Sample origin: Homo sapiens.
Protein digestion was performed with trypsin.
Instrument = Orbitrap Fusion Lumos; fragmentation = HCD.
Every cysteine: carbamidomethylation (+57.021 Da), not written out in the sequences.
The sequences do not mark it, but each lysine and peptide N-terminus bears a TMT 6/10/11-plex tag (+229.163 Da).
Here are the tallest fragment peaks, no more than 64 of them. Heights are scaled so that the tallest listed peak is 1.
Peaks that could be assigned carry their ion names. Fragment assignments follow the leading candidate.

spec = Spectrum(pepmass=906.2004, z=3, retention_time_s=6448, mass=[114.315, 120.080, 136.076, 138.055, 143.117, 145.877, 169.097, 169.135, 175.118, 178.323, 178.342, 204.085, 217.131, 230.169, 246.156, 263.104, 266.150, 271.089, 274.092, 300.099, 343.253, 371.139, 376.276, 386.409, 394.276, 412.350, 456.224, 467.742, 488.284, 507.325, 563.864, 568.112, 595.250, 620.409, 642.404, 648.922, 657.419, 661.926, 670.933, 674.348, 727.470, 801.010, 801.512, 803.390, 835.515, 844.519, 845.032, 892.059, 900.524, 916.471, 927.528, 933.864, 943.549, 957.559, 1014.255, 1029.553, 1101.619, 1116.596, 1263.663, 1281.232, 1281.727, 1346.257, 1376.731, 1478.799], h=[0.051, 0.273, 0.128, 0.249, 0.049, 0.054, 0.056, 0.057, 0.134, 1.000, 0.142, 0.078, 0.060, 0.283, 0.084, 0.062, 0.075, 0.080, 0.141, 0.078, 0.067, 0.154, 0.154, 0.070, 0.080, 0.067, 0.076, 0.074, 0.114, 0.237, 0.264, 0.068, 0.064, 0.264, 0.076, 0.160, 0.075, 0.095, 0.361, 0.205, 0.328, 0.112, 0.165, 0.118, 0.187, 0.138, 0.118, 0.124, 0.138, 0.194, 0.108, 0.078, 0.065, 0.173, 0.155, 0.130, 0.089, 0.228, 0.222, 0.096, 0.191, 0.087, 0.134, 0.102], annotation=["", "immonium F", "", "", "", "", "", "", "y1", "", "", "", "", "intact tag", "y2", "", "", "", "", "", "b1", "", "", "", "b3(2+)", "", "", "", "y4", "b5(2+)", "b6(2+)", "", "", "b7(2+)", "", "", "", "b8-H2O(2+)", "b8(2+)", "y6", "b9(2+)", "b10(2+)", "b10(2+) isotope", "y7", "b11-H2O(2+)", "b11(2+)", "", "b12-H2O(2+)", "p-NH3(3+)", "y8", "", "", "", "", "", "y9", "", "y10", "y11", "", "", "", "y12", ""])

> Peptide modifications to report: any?
The answer is no.

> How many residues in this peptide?
Residues: 20.

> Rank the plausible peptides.
LSKPELLTLFSILEGELEAR (confidence 0.99)

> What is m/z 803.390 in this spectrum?
The peak at m/z 803.390 is the ion y7, which here means the last 7 residues (EGELEAR), charge 1+.

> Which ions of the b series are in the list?
b1, b3, b5, b6, b7, b8, b9, b10 and b11.